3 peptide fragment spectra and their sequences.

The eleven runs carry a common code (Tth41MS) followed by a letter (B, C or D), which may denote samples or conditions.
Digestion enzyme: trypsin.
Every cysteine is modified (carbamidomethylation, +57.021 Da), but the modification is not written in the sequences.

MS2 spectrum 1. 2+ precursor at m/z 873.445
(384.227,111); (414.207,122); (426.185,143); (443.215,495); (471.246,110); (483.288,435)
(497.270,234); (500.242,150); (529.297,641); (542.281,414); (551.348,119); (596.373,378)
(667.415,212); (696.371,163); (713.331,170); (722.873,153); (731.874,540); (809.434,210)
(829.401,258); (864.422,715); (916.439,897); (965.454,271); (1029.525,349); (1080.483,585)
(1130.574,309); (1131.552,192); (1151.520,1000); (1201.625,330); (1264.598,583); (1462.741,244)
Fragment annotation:
  529.297 y5
  829.401 y8 +AND
  916.439 y9 +S
  1029.525 y10 +I
  1130.574 y11 +T
  1201.625 y12 +A
  443.215 b4
  542.281 b5 +V
  809.434 b8-H2O
  471.246 int IEEV
First choice: AIEEVATISANDPEVGK isolated at M+3, probability 90%
Chemical formula: C74H123N19O29; Bond coverage: 7 of 16; Measured neutral mass: 1744.875 Da (M+3 peak); Order taken from the database: A1-E4, A10-D12, P13-K17

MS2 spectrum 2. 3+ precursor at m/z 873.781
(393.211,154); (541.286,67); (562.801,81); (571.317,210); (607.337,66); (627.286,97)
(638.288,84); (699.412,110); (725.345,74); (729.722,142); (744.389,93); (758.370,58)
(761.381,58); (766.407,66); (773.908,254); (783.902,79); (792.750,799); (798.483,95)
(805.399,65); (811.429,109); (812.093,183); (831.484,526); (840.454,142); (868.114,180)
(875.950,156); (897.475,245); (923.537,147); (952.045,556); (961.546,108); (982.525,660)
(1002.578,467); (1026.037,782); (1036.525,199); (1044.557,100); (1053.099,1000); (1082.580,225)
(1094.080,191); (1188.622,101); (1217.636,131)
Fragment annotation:
  571.317 y5
  699.412 y6 +K
  798.483 y7 +V
  961.546 y8 +Y
  562.801 y9²⁺ +Y
  783.902 y13²⁺
  840.454 y14²⁺ +L
  897.475 y15²⁺ +N
  982.525 y17²⁺ +GL
  1026.037 y18²⁺ +S
  1082.580 y19²⁺ +L
  1188.622 y21²⁺ +PD
  792.750 y21³⁺
  638.288 b6-H2O
  868.114 prec-NH3³⁺
First choice: WGPDLSGLNLDDLVYYVKPAEVR, probability 99%
Chemical formula: C121H183N29O36; Bond coverage: 12 of 22; Measured neutral mass: 2618.321 Da; Order taken from the database: W1-G2, P3-D4, G7-L8, D11-V14, P19-R23

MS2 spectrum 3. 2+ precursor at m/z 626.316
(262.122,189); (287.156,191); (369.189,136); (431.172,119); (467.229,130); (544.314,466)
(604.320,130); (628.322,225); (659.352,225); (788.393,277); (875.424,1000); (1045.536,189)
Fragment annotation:
  544.314 y4
  659.352 y5 +D
  788.393 y6 +E
  875.424 y7 +S
  1045.536 y9 +GL
  262.122 b3 +GFG
First choice: GFGLSEDQLQR isolated at M+2, probability 99%
Chemical formula: C53H84N16O19; Bond coverage: 6 of 10; Measured neutral mass: 1250.617 Da (M+2 peak); Order taken from the database: G1-F2, Q8-R11